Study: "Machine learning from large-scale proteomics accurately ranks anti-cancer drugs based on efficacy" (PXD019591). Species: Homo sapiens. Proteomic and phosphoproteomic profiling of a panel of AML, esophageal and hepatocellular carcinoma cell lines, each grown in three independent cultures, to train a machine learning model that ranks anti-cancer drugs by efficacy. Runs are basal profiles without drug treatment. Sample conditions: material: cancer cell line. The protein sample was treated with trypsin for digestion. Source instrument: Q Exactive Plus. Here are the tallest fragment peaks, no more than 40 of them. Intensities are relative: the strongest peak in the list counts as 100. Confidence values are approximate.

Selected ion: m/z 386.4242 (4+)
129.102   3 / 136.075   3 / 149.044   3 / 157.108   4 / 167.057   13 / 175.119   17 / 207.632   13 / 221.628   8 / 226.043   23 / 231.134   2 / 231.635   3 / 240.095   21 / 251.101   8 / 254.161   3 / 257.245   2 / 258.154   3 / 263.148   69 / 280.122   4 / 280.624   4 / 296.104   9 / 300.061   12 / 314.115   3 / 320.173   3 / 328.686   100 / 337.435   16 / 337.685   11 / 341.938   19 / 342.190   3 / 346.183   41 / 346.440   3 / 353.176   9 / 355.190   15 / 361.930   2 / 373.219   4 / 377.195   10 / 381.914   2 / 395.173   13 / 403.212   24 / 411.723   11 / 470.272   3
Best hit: RRET(ph)PS(ph)PRPMR (confidence 0.99)
Mass error: -0.7 ppm; Matched intensity: 49%; Protein match: Serine/arginine repetitive matrix protein 2 (SRRM2, Q9UQ35)
Assignments: 328.686 is y5++; 263.148 is b4-H3PO4++; 403.212 is y3+; 175.119 is y1+; 395.173 is b6-H3PO4++; 411.723 is y7-H3PO4++; 221.628 is b3++; 157.108 is b2++; 254.161 is internal PR; 320.173 is y5-NH3++; 361.930 is precursor-H3PO4++++